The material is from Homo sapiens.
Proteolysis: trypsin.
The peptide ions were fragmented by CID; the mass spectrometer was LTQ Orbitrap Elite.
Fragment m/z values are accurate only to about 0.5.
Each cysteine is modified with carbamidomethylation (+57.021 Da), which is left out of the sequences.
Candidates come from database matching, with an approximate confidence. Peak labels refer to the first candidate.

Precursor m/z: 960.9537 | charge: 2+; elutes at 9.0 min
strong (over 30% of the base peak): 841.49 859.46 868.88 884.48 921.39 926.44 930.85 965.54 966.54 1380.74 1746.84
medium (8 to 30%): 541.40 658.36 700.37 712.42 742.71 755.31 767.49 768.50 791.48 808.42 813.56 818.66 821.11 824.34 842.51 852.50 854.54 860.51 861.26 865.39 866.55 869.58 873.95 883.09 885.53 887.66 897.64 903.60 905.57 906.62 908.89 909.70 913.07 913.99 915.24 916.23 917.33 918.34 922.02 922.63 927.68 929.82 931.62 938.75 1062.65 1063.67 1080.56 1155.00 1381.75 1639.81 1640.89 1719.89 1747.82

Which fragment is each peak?
541.40	y4
767.49	y6 +PE
965.54	y8 +PT
1080.56	y9 +D
742.71	y12^2 +CSR
1639.81	y14 +GV
868.88	y15^2 +P
841.49	b8
1380.74	b13
1746.84	b16 +QTH
873.95	b16^2
1719.89	y15-17
768.50	y6 isotope
966.54	y8 isotope
1381.75	b13 isotope
1747.82	b16 isotope

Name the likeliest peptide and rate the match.
SPPGVCSRDPTPEQTHR
Estimated confidence: secure

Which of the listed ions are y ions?
y4, y6, y8, y9, y12, y14 and y15.